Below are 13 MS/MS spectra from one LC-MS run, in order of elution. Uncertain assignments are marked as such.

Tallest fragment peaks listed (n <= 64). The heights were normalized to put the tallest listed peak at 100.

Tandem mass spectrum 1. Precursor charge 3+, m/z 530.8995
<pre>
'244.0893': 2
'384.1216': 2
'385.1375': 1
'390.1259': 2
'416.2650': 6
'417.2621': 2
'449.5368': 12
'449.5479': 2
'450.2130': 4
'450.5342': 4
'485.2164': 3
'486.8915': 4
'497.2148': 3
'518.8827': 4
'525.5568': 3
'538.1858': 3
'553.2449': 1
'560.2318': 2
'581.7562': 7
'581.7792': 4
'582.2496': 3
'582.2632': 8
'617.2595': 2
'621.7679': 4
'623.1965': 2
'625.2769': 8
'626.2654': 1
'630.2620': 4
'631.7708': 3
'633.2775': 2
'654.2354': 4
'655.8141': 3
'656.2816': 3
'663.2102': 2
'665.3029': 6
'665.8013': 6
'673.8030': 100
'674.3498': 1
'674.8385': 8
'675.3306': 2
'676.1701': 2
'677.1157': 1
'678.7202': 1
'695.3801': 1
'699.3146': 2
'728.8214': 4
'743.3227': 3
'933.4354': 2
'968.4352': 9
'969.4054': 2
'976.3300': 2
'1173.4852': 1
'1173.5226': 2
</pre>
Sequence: DQPSGHC[Carbamidomethyl]DNYQIR picked at isotope +1 - 99%
Chemical formula: C64H96N22O24S
Matched peaks:
mz,ion
673.8030,y11²⁺
449.5368,y11³⁺
968.4352,y7
582.2632,y9²⁺ 13C
625.2769,y10²⁺
581.7562,y9²⁺
416.2650,y3
665.8013,y11-NH3²⁺ 13C
665.3029,y11-NH3²⁺
728.8214,y12-H2O²⁺
654.2354,int. PSGHC[Carbamidomethyl]D
244.0893,b2
553.2449,y8²⁺

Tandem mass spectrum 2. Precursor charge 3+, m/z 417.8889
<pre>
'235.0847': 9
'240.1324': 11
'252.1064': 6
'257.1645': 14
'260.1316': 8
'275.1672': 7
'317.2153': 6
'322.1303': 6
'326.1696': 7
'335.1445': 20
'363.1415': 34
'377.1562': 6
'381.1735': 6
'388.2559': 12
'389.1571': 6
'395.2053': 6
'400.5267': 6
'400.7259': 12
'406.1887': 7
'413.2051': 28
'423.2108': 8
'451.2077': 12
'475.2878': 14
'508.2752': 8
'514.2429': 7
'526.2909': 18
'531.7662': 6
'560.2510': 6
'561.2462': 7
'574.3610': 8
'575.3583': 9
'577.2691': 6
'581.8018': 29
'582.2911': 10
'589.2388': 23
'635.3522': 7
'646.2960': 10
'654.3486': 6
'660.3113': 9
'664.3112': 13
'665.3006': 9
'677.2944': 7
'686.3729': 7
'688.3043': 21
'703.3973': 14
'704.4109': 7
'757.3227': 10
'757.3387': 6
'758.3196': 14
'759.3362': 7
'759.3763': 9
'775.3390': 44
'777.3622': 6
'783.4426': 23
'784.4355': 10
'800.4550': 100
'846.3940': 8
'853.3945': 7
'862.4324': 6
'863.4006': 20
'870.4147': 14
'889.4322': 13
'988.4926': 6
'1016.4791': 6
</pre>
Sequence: AQNHPEVSIQK picked at isotope +1 - 99%
Chemical formula: C53H87N17O18
Matched peaks:
mz,ion
800.4550,y7
581.8018,y10-NH3²⁺
413.2051,int. PEVS
863.4006,b8
526.2909,int. PEVSI
475.2878,y4
703.3973,y6
388.2559,y3
400.7259,y7²⁺
451.2077,b4
423.2108,a4
574.3610,y5
326.1696,int. PEV
759.3362,b7-NH3
677.2944,b6
275.1672,y2
686.3729,y6-NH3
654.3486,int. PEVSIQ

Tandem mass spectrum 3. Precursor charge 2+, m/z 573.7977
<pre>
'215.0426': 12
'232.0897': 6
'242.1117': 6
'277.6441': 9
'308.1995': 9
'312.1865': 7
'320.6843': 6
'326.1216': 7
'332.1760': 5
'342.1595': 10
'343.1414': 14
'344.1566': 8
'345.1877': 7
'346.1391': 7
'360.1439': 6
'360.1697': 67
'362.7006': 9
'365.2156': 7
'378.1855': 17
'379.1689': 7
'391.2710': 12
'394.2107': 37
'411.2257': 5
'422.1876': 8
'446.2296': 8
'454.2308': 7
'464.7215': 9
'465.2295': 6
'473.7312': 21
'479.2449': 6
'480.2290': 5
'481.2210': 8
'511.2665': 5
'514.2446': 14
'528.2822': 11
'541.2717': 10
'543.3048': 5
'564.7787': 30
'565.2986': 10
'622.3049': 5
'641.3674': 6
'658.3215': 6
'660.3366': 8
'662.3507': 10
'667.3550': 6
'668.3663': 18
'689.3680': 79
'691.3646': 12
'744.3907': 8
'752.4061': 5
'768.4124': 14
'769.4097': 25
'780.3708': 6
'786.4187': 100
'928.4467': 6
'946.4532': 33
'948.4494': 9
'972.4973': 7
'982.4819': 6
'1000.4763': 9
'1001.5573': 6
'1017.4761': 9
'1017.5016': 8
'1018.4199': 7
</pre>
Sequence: KAC[Carbamidomethyl]PPLTC[Carbamidomethyl]AK picked at isotope +1 - 99%
Chemical formula: C48H84N14O14S2; From protein: Gastric mucin (MUC5AC, O97867); Organism: Sus scrofa
Matched peaks:
mz,ion
786.4187,y7
689.3680,y6
360.1697,b3
946.4532,y8
564.7787,parent-NH3²⁺
769.4097,b7 13C
473.7312,y8²⁺
378.1855,y3
343.1414,b3-NH3
768.4124,b7
342.1595,b3-H2O
1017.4761,y9
277.6441,b5²⁺
464.7215,b8²⁺
308.1995,int. PPL
1000.4763,y9-NH3
345.1877,y6²⁺
928.4467,b8
667.3550,b6
332.1760,a3

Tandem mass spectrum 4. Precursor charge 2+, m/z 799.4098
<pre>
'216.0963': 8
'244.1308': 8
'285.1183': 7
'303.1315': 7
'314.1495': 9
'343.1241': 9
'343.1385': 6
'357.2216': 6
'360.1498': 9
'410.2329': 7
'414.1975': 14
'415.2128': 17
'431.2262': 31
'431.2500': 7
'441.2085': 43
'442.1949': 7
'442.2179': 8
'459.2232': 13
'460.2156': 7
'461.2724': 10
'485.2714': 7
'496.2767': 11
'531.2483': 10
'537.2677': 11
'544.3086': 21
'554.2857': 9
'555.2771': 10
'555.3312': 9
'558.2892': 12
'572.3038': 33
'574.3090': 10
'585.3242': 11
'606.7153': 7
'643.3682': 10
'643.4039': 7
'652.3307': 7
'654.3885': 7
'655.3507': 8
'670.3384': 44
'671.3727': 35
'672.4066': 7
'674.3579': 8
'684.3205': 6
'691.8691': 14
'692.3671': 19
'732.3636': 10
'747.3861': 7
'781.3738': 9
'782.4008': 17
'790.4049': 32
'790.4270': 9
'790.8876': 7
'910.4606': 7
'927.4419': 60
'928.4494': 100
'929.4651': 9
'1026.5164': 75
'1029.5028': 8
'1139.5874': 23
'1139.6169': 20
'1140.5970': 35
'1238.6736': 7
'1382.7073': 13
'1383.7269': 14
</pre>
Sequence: SQSGVLVEQSSSYVK - 99%
Chemical formula: C68H112N18O26
Matched peaks:
mz,ion
1026.5164,y9
927.4419,y8
670.3384,y6
441.2085,b5-H2O
671.3727,b7
572.3038,b6
790.4049,parent-H2O²⁺
431.2262,a5
1139.5874,y10
544.3086,a6
692.3671,y13²⁺ 13C
782.4008,b8-H2O
691.8691,y13²⁺
459.2232,b5
1382.7073,y13
496.2767,y4
555.2771,b6-NH3
360.1498,b4
554.2857,b6-H2O
343.1241,b4-NH3
781.3738,y7-NH3
244.1308,int. SGV
216.0963,b2
303.1315,b3
790.8876,parent-NH3²⁺
910.4606,b9-H2O
1238.6736,y11
285.1183,b3-H2O
747.3861,y14-NH3²⁺
442.1949,b5-NH3
652.3307,y6-H2O

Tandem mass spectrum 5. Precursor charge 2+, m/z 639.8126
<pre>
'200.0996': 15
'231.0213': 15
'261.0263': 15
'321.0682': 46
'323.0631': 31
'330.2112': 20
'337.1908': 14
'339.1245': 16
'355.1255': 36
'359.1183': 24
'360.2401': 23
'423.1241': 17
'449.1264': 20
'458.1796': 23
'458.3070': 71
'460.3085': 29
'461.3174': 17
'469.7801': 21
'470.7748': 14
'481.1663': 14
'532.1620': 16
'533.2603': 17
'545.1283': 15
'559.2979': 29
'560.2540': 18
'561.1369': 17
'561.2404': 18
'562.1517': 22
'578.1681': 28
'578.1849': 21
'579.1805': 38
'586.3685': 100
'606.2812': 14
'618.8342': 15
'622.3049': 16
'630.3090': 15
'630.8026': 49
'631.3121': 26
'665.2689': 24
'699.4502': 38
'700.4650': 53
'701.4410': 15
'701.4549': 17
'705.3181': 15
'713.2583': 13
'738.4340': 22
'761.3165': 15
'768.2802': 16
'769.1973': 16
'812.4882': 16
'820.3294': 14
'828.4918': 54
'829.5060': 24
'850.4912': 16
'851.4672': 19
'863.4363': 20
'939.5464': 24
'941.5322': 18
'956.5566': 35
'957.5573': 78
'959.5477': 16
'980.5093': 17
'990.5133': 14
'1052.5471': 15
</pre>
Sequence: C[Carbamidomethyl]C[Carbamidomethyl]QELQVALR picked at isotope +2 - 99%
Chemical formula: C51H89N17O17S2; From protein: Gastric mucin (MUC5AC, O97867); Organism: Sus scrofa
Matched peaks:
mz,ion
586.3685,y5
957.5573,y8 13C
458.3070,y4
828.4918,y7
321.0682,b2
699.4502,y6
956.5566,y8
578.1681,b4
449.1264,b3
561.1369,b4-NH3

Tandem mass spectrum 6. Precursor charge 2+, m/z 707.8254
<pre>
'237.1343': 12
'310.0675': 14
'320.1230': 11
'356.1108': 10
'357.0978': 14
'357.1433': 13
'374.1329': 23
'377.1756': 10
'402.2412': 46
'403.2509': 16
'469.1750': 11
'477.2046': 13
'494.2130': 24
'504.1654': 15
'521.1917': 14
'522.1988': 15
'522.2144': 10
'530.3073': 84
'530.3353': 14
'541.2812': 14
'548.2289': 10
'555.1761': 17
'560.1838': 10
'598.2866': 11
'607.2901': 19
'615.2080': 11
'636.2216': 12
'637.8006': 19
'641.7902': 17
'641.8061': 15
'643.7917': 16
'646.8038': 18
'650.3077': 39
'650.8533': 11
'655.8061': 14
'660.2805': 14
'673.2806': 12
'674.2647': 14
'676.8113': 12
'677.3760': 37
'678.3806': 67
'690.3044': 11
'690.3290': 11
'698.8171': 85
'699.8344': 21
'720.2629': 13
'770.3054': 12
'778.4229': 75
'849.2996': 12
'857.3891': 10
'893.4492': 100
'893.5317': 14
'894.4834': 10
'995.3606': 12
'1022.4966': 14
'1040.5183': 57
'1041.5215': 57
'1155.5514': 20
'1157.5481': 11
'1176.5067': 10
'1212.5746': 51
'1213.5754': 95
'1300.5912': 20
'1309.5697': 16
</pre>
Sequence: NSGDFDTFQNLR picked at isotope +1 - 99%
Chemical formula: C60H88N18O22
Matched peaks:
mz,ion
893.4492,y7
1213.5754,y10 13C
698.8171,parent-NH3²⁺
530.3073,y4
778.4229,y6
678.3806,y5 13C
1040.5183,y8
1041.5215,y8 13C
1212.5746,y10
402.2412,y3
650.3077,y11²⁺
677.3760,y5
374.1329,b4
1155.5514,y9
641.7902,y11-NH3²⁺
504.1654,b5-NH3
522.1988,b5 13C
1022.4966,y8-H2O
357.0978,b4-NH3
521.1917,b5
636.2216,b6
995.3606,b9-NH3
320.1230,int. GDF

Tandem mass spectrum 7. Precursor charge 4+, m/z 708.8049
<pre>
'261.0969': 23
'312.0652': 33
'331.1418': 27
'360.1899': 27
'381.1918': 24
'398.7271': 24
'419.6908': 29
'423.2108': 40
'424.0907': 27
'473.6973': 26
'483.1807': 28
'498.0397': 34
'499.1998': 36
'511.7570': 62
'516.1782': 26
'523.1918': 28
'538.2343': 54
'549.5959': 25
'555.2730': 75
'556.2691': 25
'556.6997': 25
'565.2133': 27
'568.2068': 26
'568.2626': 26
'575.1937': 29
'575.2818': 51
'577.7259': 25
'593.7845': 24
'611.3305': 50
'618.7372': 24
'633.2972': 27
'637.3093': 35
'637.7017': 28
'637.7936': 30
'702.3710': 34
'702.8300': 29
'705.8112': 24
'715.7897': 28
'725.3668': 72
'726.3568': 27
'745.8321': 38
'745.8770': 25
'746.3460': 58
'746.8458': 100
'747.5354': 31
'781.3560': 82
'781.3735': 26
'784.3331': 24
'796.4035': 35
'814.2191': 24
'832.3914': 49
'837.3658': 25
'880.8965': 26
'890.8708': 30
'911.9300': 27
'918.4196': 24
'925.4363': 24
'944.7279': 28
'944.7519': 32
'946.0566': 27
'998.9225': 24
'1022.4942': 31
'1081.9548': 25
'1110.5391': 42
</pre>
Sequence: LTYC[Carbamidomethyl]QGNC[Carbamidomethyl]GDTASMYSPEANAVEHR picked at isotope +1 - 85%
Chemical formula: C115H175N35O43S3; From protein: Gastric mucin (MUC5AC, O97867); Organism: Sus scrofa
Matched peaks:
mz,ion
781.3560,y14²⁺
555.2730,y10²⁺
725.3668,y6
511.7570,y9²⁺
538.2343,b4
611.3305,y5
423.2108,y3-H2O
745.8321,y13²⁺
796.4035,y7
1022.4942,y9
360.1899,b3-H2O
880.8965,y16-NH3²⁺
837.3658,b7
925.4363,y8

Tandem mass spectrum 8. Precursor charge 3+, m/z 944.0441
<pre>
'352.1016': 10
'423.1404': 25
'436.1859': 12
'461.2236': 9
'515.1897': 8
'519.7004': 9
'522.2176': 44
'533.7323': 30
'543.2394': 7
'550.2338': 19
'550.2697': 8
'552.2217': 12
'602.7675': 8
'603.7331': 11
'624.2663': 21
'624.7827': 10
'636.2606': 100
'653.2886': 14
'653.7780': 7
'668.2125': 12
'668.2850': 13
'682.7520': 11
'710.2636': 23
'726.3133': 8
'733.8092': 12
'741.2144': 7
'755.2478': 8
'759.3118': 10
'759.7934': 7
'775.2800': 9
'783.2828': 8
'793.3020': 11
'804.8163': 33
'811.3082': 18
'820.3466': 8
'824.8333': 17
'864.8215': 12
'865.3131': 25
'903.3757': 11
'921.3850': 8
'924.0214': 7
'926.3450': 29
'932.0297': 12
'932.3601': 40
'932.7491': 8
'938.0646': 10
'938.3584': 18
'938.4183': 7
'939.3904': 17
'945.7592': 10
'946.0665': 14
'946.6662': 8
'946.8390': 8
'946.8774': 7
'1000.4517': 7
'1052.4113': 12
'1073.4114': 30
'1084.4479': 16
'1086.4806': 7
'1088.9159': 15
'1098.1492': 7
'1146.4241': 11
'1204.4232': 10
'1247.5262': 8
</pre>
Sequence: C[Carbamidomethyl]HAAVNPSTYYSNC[Carbamidomethyl]MFDTC[Carbamidomethyl]NC[Carbamidomethyl]EK picked at isotope +1 - 85%; C[Carbamidomethyl]HAAVNPSTYYSN[Deamidated]C[Carbamidomethyl]MFDTC[Carbamidomethyl]NC[Carbamidomethyl]EK - 10%
A deamidated peptide is hard to tell from a heavier isotope of the unmodified one.
Chemical formula: C115H169N33O41S5
Matched peaks for the leading candidate:
mz,ion
636.2606,b6-NH3
804.8163,b14-NH3²⁺
1073.4114,y8
926.3450,y7
710.2636,y5
624.2663,b11-NH3²⁺
550.2338,y4
811.3082,y6
1084.4479,b10-NH3
1088.9159,y17²⁺
653.2886,b6
436.1859,y3
864.8215,y13²⁺
793.3020,y6-H2O
682.7520,y10²⁺
1204.4232,y9
1247.5262,b11-NH3
820.3466,b8-NH3
921.3850,b9-NH3
783.2828,y12²⁺
938.4183,b9

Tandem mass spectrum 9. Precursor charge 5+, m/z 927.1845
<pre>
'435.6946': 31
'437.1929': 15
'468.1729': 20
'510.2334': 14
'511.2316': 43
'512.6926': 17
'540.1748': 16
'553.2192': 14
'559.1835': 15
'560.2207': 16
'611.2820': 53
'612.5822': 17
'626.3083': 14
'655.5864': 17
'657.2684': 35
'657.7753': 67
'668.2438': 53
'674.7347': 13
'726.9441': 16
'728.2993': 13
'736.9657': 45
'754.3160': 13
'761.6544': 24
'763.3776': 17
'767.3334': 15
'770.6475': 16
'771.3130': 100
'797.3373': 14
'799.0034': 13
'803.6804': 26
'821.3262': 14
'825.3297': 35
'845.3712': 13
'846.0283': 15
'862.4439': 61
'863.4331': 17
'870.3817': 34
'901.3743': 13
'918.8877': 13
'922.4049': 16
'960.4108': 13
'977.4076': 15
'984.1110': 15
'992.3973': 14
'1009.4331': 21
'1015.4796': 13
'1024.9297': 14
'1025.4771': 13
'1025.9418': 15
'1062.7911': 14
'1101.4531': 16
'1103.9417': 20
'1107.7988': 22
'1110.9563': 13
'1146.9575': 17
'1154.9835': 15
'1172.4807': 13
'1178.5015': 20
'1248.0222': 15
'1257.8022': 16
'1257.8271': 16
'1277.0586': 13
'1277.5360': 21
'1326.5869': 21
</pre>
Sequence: TYRPGSTVPSDENC[Carbamidomethyl]HSC[Carbamidomethyl]VC[Carbamidomethyl]TVSGVQC[Carbamidomethyl]TYDPDAC[Carbamidomethyl]VC[Carbamidomethyl]TYDGR picked at isotope +1 - 65%; TYRPGSTVPSDEN[Deamidated]C[Carbamidomethyl]HSC[Carbamidomethyl]VC[Carbamidomethyl]TVSGVQC[Carbamidomethyl]TYDPDAC[Carbamidomethyl]VC[Carbamidomethyl]TYDGR - 20%
A deamidated peptide is hard to tell from a heavier isotope of the unmodified one.
Matched peaks for the leading candidate:
mz,ion
771.3130,y6
657.7753,y11²⁺ 13C
862.4439,b8
611.2820,y5
657.2684,y11²⁺
870.3817,y7
435.6946,y7²⁺
1103.9417,y19-NH3²⁺
763.3776,b7
540.1748,int. C[Carbamidomethyl]TYD
1101.4531,y9
1248.0222,b22²⁺
1154.9835,b20²⁺
510.2334,y4

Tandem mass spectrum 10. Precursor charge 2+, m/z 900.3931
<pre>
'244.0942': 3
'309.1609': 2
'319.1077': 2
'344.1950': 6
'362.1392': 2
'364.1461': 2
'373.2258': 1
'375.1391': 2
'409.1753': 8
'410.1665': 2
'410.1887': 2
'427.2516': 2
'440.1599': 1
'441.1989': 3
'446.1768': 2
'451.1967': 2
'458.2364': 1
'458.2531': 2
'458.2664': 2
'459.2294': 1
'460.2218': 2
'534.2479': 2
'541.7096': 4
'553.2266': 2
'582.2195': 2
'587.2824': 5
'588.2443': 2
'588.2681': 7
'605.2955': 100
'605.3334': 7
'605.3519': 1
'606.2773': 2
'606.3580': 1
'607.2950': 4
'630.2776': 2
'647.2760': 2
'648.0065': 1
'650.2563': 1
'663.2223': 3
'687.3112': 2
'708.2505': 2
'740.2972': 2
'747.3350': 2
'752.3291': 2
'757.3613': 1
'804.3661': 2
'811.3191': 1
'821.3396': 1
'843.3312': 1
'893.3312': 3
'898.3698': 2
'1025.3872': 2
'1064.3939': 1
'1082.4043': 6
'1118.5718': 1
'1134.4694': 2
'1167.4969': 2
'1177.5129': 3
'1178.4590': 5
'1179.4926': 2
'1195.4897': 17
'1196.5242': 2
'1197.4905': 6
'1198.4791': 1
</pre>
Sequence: TC[Carbamidomethyl]GLC[Carbamidomethyl]GDFNGIPVFNE - 90%
Chemical formula: C77H114N20O26S2
Matched peaks:
mz,ion
605.2955,y5
1195.4897,b11
409.1753,y3
588.2681,y5-NH3
344.1950,int. PVF
1082.4043,b10
587.2824,y5-H2O
1178.4590,b11-NH3
893.3312,b8-H2O
244.0942,y2-H2O
319.1077,b3
1025.3872,b9
1167.4969,a11
1064.3939,b10-H2O

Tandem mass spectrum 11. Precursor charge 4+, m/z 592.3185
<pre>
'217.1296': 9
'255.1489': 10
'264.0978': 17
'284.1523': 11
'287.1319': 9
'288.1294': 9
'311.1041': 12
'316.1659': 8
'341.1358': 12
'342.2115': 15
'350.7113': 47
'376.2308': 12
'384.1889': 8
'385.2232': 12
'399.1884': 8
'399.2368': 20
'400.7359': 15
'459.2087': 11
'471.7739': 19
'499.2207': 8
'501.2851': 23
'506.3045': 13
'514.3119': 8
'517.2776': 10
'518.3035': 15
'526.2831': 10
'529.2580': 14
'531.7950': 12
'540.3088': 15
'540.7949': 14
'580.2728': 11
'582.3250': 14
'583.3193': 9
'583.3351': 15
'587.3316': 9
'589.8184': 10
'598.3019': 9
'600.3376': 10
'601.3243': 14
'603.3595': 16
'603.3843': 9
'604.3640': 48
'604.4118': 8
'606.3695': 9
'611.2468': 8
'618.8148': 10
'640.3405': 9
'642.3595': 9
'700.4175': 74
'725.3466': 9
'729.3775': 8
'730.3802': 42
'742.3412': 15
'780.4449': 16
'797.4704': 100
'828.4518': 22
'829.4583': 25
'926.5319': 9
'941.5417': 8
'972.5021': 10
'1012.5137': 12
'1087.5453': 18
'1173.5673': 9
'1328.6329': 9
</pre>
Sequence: LSDGKVEVIETDPGQPPPFAIR picked at isotope +1 - 90%
Chemical formula: C106H169N27O34
Matched peaks:
mz,ion
797.4704,y7
700.4175,y6
604.3640,y5 13C
350.7113,y6²⁺
730.3802,b7 13C
829.4583,b8 13C
828.4518,b8
399.2368,y7²⁺
1087.5453,b21-NH3²⁺
780.4449,y7-NH3
603.3595,y5
540.3088,y10²⁺
342.2115,y3-NH3
582.3250,b6-H2O
506.3045,y4
531.7950,y10-NH3²⁺
459.2087,int. IETD
600.3376,b6
583.3193,b6-NH3
941.5417,b9
316.1659,int. PFA
729.3775,b7

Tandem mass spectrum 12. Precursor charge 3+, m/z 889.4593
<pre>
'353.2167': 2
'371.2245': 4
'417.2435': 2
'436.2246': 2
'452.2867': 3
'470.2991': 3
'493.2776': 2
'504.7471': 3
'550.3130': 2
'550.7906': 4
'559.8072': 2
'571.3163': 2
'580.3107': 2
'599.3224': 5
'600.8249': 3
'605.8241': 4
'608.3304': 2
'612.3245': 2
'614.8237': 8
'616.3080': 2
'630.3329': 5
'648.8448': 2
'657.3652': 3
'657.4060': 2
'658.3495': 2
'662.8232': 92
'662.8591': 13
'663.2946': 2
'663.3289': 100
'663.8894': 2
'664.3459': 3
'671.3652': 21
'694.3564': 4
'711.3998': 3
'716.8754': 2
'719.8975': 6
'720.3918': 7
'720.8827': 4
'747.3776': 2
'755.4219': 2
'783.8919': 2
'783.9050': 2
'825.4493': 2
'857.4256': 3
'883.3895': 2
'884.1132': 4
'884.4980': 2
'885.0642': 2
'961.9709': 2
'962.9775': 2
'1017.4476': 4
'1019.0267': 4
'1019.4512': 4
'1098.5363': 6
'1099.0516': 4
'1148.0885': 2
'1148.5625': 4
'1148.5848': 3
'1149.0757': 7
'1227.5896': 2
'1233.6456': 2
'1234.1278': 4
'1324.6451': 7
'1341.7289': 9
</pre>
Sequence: TVGLVC[Carbamidomethyl]LNKDQLPPIC[Carbamidomethyl]YNYEIR picked at isotope +1 - 99%
Chemical formula: C118H189N31O35S2
Matched peaks:
mz,ion
663.3289,y10²⁺ 13C
662.8232,y10²⁺
671.3652,b12²⁺
662.8591,b12-NH3²⁺
1341.7289,b12
614.8237,b11²⁺
1324.6451,y10
719.8975,b13²⁺
1098.5363,y17²⁺
630.3329,b6
1017.4476,y7
605.8241,b11-H2O²⁺
694.3564,y5
550.7906,b10²⁺
371.2245,b4
452.2867,b5-H2O
470.2991,b5
1148.5848,y18²⁺ 13C
857.4256,y6
1227.5896,y9
612.3245,b6-H2O
417.2435,y3
493.2776,b9²⁺
353.2167,b4-H2O
961.9709,y15²⁺
580.3107,y4
1148.0885,y18²⁺

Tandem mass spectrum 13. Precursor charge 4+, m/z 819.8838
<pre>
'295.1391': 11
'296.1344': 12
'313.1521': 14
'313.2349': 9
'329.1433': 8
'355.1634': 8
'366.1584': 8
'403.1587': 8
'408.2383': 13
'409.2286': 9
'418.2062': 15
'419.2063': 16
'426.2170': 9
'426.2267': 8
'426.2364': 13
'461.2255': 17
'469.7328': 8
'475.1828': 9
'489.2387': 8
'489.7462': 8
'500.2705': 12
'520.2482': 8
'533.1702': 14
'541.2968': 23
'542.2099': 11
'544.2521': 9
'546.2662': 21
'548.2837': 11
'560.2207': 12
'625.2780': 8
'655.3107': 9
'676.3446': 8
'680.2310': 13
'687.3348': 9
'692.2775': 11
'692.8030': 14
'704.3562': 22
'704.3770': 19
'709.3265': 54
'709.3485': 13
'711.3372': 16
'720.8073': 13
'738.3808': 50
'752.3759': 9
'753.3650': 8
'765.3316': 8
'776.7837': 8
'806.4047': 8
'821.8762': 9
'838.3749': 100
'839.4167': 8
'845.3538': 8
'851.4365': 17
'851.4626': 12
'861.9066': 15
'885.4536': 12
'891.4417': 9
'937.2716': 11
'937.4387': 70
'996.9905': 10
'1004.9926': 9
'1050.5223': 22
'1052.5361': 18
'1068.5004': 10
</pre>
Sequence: VLVDNYFC[Carbamidomethyl]GAEDGLSC[Carbamidomethyl]PQSIIVEYQQDR picked at isotope +1 - 90%
Chemical formula: C141H215N37O49S2; From protein: Gastric mucin (MUC5AC, O97867); Organism: Sus scrofa
Matched peaks:
mz,ion
838.3749,y6
937.4387,y7
709.3265,y5
738.3808,y12²⁺
541.2968,b5
704.3562,b6
1050.5223,y8
546.2662,y4
851.4365,b7
418.2062,y3
861.9066,y14²⁺
313.1521,int. PQS
426.2364,int. PQSI
295.1391,int. PQS-H2O
1068.5004,b9
687.3348,b6-NH3
329.1433,int. VDN
355.1634,y5²⁺

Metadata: Species in the dataset: Homo sapiens and Sus scrofa domesticus. The peptides come from proteins digested with trypsin. Run on Bruker Daltonics timsTOF series.